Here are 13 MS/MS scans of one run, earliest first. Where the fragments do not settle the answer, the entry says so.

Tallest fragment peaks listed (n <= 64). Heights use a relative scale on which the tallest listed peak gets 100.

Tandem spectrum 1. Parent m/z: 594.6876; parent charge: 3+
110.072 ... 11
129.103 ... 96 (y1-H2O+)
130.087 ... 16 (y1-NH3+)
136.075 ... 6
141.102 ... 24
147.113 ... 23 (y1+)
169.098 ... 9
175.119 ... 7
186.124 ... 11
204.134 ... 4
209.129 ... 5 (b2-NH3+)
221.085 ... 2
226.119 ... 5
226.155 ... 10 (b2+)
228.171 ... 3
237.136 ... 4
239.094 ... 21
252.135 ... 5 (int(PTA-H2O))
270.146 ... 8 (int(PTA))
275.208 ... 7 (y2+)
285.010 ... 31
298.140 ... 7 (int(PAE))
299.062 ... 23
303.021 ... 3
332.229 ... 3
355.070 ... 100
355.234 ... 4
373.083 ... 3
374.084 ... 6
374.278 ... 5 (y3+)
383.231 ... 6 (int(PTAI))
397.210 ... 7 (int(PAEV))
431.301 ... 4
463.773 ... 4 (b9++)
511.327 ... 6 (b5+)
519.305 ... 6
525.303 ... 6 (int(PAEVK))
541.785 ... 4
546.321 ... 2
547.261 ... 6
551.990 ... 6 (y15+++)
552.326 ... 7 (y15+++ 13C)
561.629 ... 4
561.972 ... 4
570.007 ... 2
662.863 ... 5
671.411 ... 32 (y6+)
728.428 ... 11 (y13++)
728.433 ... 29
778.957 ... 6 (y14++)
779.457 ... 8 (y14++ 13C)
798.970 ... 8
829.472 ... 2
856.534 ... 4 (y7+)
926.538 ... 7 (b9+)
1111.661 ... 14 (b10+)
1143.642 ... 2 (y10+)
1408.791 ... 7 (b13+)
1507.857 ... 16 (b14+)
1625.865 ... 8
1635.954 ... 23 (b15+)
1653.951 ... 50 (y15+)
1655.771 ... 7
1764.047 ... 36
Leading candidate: KPTAIKTEGK[+57.0215]PAEVKK, probability 40%; KPTAIKTE[+57.0215]GKPAEVKK, probability 30%; something else, probability 30%
Too few site-determining ions to place the modification firmly.

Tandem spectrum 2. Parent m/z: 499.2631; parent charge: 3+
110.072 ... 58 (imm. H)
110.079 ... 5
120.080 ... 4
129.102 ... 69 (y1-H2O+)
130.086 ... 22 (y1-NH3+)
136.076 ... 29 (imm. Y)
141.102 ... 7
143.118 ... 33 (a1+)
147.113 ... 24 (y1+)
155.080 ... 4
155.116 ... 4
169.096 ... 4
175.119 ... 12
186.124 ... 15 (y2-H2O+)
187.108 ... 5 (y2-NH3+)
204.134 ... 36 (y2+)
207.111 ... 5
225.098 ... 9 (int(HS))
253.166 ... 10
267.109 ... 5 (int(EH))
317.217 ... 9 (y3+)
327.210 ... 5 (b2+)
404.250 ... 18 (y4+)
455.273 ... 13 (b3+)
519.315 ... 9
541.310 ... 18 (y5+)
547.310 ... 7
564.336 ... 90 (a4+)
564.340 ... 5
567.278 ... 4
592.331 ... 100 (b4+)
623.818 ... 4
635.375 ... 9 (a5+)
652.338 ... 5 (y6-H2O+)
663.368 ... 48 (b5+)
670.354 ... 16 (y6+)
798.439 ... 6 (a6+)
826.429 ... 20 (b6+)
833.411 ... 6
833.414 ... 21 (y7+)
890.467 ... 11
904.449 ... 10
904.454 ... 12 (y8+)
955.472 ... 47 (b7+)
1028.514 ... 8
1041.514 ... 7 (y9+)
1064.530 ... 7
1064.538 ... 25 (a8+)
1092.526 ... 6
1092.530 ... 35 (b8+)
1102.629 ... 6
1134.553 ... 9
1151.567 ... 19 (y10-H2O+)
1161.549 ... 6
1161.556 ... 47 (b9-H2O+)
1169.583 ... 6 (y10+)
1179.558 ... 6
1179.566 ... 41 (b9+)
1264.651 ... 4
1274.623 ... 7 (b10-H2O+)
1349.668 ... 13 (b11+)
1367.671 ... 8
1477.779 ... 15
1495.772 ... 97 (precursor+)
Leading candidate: [+57.0215]-LRQHAYEHSLGK, probability 75%; something else, probability 25%

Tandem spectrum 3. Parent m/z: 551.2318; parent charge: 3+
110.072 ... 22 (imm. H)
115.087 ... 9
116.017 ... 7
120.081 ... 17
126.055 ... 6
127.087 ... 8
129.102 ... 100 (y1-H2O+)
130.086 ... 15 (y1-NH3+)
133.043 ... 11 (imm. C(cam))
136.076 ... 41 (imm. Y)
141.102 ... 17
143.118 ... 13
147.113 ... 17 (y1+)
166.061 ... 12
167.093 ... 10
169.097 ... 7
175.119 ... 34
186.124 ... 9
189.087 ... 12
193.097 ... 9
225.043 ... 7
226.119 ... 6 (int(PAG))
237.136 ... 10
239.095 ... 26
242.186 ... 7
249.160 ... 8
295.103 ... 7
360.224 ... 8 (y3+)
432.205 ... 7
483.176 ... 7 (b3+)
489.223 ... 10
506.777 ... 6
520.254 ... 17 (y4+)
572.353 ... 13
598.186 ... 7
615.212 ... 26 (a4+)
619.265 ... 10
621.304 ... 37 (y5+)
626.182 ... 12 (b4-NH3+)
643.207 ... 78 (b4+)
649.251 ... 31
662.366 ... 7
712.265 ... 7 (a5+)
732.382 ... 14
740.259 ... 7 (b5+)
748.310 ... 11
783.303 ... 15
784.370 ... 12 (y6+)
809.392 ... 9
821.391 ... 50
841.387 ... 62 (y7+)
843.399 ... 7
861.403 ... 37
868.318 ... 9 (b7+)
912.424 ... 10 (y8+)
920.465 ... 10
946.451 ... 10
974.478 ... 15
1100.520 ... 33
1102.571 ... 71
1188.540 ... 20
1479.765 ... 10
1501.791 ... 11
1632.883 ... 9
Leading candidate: [+57.0215]-QHC[+57.0215]C[+57.0215]PAGYTC[+57.0215]NVK, probability 40%; QH[+57.0215]C[+57.0215]C[+57.0215]PAGYTC[+57.0215]NVK, probability 30%; something else, probability 30%
Too few site-determining ions to place the modification firmly.

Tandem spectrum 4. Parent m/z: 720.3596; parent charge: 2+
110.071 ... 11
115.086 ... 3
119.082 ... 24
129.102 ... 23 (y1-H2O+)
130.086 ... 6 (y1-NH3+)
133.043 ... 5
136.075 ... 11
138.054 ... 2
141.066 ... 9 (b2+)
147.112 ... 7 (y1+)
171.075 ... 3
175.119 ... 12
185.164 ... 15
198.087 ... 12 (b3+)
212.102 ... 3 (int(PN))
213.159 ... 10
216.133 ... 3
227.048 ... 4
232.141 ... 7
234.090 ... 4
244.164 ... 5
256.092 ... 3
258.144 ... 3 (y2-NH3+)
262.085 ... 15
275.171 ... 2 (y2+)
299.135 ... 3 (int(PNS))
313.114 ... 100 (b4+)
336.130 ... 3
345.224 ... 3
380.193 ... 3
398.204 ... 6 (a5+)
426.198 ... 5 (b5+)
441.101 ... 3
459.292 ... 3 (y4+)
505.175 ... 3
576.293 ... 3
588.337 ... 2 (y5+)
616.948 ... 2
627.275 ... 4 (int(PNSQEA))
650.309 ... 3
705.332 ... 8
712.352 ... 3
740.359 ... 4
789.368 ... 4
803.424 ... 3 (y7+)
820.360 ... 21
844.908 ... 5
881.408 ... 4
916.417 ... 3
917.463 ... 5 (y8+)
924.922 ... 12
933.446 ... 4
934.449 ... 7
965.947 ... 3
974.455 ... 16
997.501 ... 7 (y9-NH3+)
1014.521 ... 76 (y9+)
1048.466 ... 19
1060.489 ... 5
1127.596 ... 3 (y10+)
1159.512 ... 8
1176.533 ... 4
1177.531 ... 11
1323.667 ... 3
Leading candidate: [+26.0157]-GGGDLPNSQEALQK, probability 90%
Calculated mass: 1438.7052 Da; Cleavages seen: 10 of 13; Taxon: Homo sapiens; Order taken from the database: G1-G2, S8-Q9, A11-L12

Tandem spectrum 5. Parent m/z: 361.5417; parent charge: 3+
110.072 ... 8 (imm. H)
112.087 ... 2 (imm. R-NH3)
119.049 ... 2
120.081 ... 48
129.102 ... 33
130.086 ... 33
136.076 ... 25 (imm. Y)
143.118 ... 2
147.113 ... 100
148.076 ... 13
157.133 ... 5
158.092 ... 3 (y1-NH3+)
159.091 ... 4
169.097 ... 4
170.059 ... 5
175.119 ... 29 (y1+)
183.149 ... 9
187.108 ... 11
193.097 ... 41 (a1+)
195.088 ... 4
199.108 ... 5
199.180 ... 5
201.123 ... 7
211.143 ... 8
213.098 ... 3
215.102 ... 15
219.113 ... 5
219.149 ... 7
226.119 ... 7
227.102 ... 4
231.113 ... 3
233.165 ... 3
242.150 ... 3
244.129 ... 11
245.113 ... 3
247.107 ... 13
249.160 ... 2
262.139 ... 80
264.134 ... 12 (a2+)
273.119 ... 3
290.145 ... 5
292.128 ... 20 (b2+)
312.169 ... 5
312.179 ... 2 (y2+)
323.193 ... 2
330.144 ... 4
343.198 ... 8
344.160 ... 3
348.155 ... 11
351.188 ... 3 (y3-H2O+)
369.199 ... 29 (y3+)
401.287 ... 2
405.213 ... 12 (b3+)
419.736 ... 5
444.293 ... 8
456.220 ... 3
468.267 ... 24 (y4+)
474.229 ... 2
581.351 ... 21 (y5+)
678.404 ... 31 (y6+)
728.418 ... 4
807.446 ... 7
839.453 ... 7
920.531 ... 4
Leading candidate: [+57.0215]-YALPLVGHR, probability 70%; something else, probability 30%

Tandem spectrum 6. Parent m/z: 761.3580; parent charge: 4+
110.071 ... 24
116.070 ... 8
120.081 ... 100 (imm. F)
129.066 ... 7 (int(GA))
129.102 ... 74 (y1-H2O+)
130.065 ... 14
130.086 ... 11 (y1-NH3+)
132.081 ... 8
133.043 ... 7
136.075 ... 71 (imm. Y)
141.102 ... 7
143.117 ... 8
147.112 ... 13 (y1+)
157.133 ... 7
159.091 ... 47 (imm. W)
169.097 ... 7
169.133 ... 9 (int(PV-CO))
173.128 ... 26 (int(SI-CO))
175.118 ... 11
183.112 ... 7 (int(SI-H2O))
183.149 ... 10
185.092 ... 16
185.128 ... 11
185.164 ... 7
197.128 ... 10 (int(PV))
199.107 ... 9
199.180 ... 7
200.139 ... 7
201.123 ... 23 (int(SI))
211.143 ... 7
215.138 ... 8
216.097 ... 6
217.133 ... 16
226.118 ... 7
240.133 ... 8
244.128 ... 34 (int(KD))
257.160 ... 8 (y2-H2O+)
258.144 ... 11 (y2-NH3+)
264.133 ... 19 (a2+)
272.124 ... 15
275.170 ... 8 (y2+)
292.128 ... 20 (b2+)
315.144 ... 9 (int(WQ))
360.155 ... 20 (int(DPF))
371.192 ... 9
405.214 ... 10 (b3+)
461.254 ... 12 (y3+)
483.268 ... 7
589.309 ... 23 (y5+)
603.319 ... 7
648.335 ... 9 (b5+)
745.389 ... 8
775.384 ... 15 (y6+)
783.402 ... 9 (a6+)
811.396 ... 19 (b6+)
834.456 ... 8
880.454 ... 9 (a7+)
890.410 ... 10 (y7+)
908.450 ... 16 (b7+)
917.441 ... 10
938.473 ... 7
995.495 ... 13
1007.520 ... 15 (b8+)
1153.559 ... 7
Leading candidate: [+57.0215]-SFIKDYPVVSIEDPFDQDDWGAWQK, probability 70%; something else, probability 30%

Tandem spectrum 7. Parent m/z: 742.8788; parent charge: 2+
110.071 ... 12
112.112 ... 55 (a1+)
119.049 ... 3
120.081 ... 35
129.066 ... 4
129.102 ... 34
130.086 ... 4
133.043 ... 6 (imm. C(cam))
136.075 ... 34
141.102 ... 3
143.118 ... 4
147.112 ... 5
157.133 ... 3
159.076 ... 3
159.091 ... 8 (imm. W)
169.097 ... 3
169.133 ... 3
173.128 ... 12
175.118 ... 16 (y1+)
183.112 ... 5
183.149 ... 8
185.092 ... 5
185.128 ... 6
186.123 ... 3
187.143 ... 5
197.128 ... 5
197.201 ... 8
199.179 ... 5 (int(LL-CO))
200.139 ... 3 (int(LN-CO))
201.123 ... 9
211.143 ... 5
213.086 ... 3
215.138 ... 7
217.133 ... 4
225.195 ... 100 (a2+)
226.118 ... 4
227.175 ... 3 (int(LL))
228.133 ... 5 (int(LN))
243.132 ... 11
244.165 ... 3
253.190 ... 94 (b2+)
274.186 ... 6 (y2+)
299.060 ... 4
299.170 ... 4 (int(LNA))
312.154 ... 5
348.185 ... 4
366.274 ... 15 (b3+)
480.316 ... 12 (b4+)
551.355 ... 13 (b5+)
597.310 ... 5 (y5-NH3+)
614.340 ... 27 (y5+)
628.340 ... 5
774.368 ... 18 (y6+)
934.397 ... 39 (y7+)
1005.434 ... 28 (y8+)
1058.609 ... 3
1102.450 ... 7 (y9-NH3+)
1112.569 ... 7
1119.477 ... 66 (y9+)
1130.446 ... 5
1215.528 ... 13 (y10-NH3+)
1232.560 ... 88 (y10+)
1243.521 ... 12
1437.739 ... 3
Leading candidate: [+26.0157]-ILLNAC[+57.0215]C[+57.0215]PGWVR, probability 85%; something else, probability 15%
Calculated mass: 1483.7428 Da; Cleavages seen: 8 of 11; Taxon: Homo sapiens; Order taken from the database: I1-L2, P8-W10

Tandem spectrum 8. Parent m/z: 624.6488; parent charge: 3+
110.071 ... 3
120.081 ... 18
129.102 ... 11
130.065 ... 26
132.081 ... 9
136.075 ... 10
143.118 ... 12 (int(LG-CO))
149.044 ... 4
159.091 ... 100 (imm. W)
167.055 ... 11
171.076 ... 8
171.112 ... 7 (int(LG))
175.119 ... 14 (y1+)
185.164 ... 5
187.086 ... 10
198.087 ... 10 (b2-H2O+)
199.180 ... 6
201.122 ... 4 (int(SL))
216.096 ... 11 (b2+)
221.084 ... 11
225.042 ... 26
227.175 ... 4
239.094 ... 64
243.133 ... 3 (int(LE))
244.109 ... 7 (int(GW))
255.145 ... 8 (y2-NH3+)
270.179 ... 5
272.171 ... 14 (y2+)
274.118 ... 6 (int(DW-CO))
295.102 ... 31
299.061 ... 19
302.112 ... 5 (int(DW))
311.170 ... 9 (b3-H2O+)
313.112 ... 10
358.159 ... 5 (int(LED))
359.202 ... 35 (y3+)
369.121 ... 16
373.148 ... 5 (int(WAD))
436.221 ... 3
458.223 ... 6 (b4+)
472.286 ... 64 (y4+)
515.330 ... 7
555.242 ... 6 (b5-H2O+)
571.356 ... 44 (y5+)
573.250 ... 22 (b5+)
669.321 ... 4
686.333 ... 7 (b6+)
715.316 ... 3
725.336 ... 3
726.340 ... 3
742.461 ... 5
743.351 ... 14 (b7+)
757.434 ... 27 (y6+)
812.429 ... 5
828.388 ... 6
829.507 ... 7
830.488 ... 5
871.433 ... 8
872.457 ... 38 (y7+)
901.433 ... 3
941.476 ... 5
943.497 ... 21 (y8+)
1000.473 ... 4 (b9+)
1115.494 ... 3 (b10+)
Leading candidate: [+57.0215]-ASLEDLGWADWVLSPR, probability 70%; something else, probability 30%

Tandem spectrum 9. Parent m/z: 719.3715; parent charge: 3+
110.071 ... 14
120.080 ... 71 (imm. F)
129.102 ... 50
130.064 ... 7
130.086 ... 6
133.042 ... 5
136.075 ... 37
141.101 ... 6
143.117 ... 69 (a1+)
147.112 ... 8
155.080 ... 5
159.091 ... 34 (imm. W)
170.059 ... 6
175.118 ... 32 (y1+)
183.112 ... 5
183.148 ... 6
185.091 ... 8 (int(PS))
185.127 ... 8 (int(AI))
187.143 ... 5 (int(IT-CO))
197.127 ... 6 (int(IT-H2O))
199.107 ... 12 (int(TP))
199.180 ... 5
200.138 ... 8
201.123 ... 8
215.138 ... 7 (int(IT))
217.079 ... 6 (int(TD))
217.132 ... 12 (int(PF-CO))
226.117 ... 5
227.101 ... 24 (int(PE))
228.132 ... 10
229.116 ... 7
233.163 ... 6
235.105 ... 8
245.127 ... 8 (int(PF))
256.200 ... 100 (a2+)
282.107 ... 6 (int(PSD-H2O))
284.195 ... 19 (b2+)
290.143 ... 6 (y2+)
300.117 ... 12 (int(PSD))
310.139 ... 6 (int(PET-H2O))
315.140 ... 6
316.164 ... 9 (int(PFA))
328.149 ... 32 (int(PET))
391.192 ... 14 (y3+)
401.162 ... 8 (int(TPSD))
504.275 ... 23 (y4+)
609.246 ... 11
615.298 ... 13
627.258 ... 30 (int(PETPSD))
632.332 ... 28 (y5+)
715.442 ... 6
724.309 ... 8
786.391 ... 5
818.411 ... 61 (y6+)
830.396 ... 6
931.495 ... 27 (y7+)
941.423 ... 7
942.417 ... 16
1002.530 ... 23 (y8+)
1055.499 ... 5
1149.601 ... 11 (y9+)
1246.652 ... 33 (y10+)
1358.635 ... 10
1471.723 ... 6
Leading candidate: [+57.0215]-LLPETPSDPFAIWQITDR, probability 70%; something else, probability 30%

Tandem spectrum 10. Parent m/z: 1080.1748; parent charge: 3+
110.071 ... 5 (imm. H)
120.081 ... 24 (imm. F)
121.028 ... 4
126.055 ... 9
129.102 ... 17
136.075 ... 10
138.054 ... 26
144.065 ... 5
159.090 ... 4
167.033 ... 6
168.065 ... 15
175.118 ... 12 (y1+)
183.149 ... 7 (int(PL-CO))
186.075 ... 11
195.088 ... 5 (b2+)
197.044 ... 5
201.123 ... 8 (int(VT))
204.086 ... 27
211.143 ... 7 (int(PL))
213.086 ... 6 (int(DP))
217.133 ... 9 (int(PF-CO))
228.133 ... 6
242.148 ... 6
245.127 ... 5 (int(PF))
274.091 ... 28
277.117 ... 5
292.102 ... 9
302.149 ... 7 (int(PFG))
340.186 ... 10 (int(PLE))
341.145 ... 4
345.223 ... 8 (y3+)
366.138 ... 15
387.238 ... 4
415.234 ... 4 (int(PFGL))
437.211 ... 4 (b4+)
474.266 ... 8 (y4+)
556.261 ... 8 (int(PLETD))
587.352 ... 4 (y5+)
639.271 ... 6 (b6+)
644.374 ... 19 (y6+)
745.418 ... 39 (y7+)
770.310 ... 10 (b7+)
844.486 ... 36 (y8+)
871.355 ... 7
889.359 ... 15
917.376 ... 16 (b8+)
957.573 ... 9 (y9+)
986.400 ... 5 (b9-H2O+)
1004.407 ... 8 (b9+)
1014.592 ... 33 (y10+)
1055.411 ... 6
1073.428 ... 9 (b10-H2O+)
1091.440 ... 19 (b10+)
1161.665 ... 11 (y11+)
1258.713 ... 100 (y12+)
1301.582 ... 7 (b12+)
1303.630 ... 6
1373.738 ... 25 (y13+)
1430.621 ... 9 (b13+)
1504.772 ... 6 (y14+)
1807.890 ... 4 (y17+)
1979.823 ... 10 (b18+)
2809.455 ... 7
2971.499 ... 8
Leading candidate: GHLESDMFSSPLETDSMDPFGLVTGLEAVR via the M+1 peak, probability 99%
Elemental formula: C140H217N35O49S2; Calculated mass: 3236.5006 Da; Cleavages seen: 22 of 29; Taxon: Homo sapiens; Order taken from the database: G1-H2, L3-E4, S5-D6, P11-L12, T14-S16, A28-V29

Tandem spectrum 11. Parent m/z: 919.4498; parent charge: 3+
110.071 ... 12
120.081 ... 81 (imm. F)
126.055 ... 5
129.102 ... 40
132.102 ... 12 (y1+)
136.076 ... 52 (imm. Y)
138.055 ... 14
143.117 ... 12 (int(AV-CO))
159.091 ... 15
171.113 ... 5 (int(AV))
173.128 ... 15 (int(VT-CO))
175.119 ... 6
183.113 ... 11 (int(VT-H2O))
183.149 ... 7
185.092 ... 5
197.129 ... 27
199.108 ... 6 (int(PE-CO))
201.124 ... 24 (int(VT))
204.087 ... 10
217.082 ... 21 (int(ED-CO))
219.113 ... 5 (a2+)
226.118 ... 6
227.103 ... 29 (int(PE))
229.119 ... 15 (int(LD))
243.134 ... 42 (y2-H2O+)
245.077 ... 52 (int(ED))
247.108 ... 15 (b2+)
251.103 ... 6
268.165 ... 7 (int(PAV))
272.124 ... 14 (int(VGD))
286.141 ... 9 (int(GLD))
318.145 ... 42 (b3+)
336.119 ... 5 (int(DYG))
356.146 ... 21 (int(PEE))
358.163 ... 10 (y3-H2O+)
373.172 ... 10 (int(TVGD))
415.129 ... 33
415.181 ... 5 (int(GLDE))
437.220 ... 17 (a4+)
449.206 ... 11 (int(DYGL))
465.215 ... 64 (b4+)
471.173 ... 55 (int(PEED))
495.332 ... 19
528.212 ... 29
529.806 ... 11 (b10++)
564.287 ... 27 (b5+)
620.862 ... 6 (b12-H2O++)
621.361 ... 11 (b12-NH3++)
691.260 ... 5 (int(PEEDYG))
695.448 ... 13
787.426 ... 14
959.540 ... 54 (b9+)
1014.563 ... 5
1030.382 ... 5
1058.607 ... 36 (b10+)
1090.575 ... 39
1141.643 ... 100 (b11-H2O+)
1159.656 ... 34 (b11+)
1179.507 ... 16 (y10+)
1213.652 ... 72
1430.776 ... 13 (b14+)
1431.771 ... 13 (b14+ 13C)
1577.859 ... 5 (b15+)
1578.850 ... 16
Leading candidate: [+26.0157]-YGAFVKPAVVTVGDFPEEDYGLDEI, probability 40%; something else, probability 60%

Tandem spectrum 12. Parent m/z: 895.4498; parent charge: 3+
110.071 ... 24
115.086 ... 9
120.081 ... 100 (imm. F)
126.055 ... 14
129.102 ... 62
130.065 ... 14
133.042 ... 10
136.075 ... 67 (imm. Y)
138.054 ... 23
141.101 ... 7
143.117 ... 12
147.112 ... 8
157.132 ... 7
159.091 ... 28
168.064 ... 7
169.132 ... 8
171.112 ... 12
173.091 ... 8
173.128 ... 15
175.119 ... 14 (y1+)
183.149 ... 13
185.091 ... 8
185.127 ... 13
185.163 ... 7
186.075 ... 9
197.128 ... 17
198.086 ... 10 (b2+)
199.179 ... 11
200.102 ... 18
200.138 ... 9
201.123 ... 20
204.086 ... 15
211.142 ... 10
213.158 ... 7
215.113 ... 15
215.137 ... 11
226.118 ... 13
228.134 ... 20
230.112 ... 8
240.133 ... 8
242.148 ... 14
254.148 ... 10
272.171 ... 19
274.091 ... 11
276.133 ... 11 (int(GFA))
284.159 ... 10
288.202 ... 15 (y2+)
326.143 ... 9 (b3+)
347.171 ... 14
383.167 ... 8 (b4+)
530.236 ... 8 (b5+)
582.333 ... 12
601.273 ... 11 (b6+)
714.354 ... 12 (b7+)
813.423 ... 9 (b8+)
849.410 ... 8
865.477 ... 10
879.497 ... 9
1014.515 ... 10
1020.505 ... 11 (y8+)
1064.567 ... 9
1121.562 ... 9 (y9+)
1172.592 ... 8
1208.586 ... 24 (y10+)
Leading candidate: [+26.0157]-NGQGFALVYSITAQSTFNDLQDLR, probability 85%; something else, probability 15%
Calculated mass: 2683.3242 Da; Cleavages seen: 12 of 23; Order taken from the database: N1-G2, Y9-Q14, F17-D22

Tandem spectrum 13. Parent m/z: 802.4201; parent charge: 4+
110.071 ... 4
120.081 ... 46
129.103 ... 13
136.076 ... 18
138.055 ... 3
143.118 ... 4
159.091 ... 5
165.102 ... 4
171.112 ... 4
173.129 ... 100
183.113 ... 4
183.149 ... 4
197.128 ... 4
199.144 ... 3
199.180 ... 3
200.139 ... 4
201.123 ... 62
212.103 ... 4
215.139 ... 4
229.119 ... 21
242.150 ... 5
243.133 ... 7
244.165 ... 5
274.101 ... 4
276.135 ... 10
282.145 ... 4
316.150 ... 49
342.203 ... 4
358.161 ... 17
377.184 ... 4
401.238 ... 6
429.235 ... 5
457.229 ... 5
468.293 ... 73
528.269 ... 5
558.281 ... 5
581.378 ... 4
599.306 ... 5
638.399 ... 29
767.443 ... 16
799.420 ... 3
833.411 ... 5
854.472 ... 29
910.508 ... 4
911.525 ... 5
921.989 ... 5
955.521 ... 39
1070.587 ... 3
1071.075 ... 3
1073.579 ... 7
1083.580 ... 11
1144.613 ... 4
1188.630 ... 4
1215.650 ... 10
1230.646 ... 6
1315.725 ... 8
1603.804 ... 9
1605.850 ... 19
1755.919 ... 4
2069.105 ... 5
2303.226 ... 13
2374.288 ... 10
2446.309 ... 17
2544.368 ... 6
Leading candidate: unknown

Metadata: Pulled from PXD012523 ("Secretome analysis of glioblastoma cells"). The analysed material came from Homo sapiens. Sample details: strain: LN308 glioblastoma cell line; material: conditioned medium (secretome); medium: serum-free DMEM; extract: ethanol-precipitated proteins, tryptic digest. Cleavage enzyme: trypsin. Instrument | Q Exactive.